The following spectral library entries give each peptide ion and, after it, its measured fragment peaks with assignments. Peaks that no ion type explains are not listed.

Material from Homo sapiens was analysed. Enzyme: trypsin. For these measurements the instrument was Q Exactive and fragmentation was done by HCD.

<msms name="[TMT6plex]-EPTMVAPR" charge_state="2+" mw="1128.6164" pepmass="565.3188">
<mz>158.0922 175.1190 230.1702 255.1450 272.1719 312.1373 326.1820 330.1481 331.2178 343.2081 359.2127 429.2162 539.3040 557.3141 573.3173 660.3578 674.3604 688.3540 771.4183 787.4227 858.4601</mz>
<h>8 27 100 34 12 4 11 8 46 4 42 4 3 17 3 10 3 41 64 20 13</h>
<ion>"y1-NH3" "y1" "tag ion" "y2-NH3" "y2" "internal PTM-H2O" "y3-NH3" "internal PTM" "a1" "y3" "b1" "internal PTMV" "b3-H2O" "b3" "y5" "a4" "y6" "b4" "y7" "b5" "b6"</ion>
</msms>
Confidence: 0.90

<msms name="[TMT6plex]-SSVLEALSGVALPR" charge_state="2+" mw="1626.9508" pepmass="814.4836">
<mz>158.0924 175.1191 230.1704 243.1342 255.1452 272.1721 289.2074 315.1671 317.2024 368.2297 376.2400 385.2563 404.2346 456.2932 475.3087 485.2916 503.3031 612.3824 616.3878 699.4131 717.4348 745.4308 812.4988 816.4671 883.5375 929.5544 1012.5795 1016.5834 1055.5936 1056.6001 1073.6040 1125.6597 1172.6777 1224.7341 1243.7079 1244.7158 1311.7627 1312.7738</mz>
<h>10 21 100 6 40 31 15 6 27 7 13 6 40 6 18 6 35 8 28 12 7 42 12 47 22 13 17 7 7 8 13 24 9 9 8 10 11 16</h>
<ion>"y1-NH3" "y1" "tag ion" "internal LE" "y2-NH3" "y2" "a1" "internal SGVA" "b1" "y3-NH3" "a2" "y3" "b2" "y4" "a3" "b3-H2O" "b3" "y6" "b4" "y7" "a5" "b5" "y8" "b6" "y9" "b7" "y10" "b8" "b9-H2O" "b9-H2O 13C" "b9" "y11" "b10" "y12" "b11" "b11 13C" "y13" "y13 13C"</ion>
</msms>
Confidence: 0.99

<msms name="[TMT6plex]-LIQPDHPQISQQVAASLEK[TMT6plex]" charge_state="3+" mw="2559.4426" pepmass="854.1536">
<mz>198.1239 226.1188 230.1703 235.1188 315.2596 339.2033 343.2546 344.1575 350.1459 376.2758 426.2350 428.3433 456.3387 467.2717 505.3188 515.7978 554.2929 556.4025 570.8229 571.3192 579.8276 584.3973 618.4039 627.3665 636.3714 670.8795 679.8851 682.3551 705.4355 734.9081 743.9156 776.4726 796.4772 799.4301 807.9476 847.5098 905.5425 915.5242 933.5355 946.5756 1057.6106 1074.6340 1289.7203</mz>
<h>9 64 87 4 16 22 43 5 11 74 5 9 48 56 40 15 5 9 5 5 66 84 20 4 23 12 13 5 49 5 17 48 100 5 18 76 32 8 77 32 9 18 21</h>
<ion>"internal QP-CO" "internal QP" "tag ion" "internal HP" "a1" "internal IQP" "b1" "internal SQQ" "internal PDH" "y1" "internal PQIS" "a2" "b2" "b6 2+" "y2" "b7 2+" "internal PQISQ" "a3" "b8-H2O 2+" "b8-NH3 2+" "b8 2+" "b3" "y3" "b9-H2O 2+" "b9 2+" "b10-H2O 2+" "b10 2+" "internal PQISQQ" "y4" "b11-H2O 2+" "b11 2+" "y5" "b5" "b12-NH3 2+" "b12 2+" "y6" "a6" "b6-H2O" "b6" "y7" "y8-NH3" "y8" "y10"</ion>
</msms>
Confidence: 0.99

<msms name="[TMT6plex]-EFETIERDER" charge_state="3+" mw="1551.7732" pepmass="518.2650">
<mz>120.0810 158.0924 175.1190 230.1702 249.1231 272.1349 277.1181 286.1505 288.1479 304.1617 331.2181 359.2128 401.1776 402.1613 419.1889 459.7349 478.2866 506.2814 558.2631 567.8042 597.7915 607.3282 625.3160 635.3239 687.3066 708.3740 718.3616 736.3695 800.3884 901.4365 978.4896 1177.5416</mz>
<h>14 6 37 29 7 5 3 9 8 100 10 30 5 3 11 6 8 28 7 11 6 9 31 37 21 6 9 24 8 8 2 3</h>
<ion>"Imm-F" "y1-NH3" "y1" "tag ion" "internal FE-CO" "internal RD" "internal FE" "y2-H2O" "y4 2+" "y2" "a1" "b1" "y3-H2O" "y3-NH3" "y3" "y7 2+" "a2" "b2" "y4-NH3" "b7 2+" "y9 2+" "a3" "b8 2+" "b3" "y5-NH3" "a4" "b4-H2O" "b4" "y6-NH3" "y7-NH3" "b6" "y9-NH3"</ion>
</msms>
Confidence: 0.99

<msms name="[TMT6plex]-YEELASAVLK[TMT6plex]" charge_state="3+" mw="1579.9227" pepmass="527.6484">
<mz>141.0659 143.1179 159.0764 171.1127 230.1704 258.1445 365.2391 376.2759 393.2332 489.3603 494.2794 522.2764 588.4283 623.3248 633.3080 651.3192 659.4673 736.4099 746.3937 746.4976 764.4031 807.4439 835.4406 894.4818 904.4610 922.4728 965.5088 975.5018 993.5115</mz>
<h>4 5 5 1 35 2 5 83 9 100 2 22 27 10 2 90 9 9 5 5 52 1 22 2 32 14 1 7 7</h>
<ion>"internal AS-H2O" "internal AV-CO" "internal AS" "internal AV" "tag ion" "internal SAV" "a1" "y1" "b1" "y2" "a2" "b2" "y3" "a3" "b3-H2O" "b3" "y4" "a4" "b4-H2O" "y5" "b4" "a5" "b5" "a6" "b6-H2O" "b6" "a7" "b7-H2O" "b7"</ion>
</msms>
Confidence: 0.99